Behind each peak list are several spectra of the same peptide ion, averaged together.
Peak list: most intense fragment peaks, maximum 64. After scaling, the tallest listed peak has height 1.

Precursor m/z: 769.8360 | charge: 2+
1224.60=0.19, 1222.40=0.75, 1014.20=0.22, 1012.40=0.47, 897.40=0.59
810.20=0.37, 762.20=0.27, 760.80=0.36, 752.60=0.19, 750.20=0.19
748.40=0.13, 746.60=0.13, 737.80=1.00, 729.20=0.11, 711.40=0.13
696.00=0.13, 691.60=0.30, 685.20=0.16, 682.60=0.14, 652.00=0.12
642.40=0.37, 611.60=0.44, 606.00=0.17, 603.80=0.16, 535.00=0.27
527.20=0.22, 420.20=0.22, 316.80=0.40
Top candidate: VGC[Carbamidomethyl]PIDSGM[Oxidation]ADC[Carbamidomethyl]LK, 99%
Formula: C61H103N17O23S3; Monoisotopic mass: 1537.6575 Da; Share of listed intensity explained: 63%; Bond coverage: 8 of 13
Ions assigned:
1224.60=0.19 "unassigned", 1222.40=0.75 "y11", 1014.20=0.22 "unassigned", 1012.40=0.47 "y9", 897.40=0.59 "y8"
810.20=0.37 "y7", 762.20=0.27 "unassigned", 760.80=0.36 "p-18(2+)", 752.60=0.19 "unassigned", 750.20=0.19 "unassigned"
748.40=0.13 "unassigned", 746.60=0.13 "unassigned", 737.80=1.00 "unassigned", 729.20=0.11 "b7", 711.40=0.13 "y13-18(2+) or b7-18"
696.00=0.13 "unassigned", 691.60=0.30 "y12(2+)", 685.20=0.16 "unassigned", 682.60=0.14 "unassigned", 652.00=0.12 "unassigned"
642.40=0.37 "b6", 611.60=0.44 "y11(2+)", 606.00=0.17 "y5", 603.80=0.16 "unassigned", 535.00=0.27 "y4"
527.20=0.22 "b5", 420.20=0.22 "y3", 316.80=0.40 "b3"

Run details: Sampled organism(s): Danio rerio. Acquired with CID fragmentation. Fragment masses are of low resolution, good to about 0.5 m/z.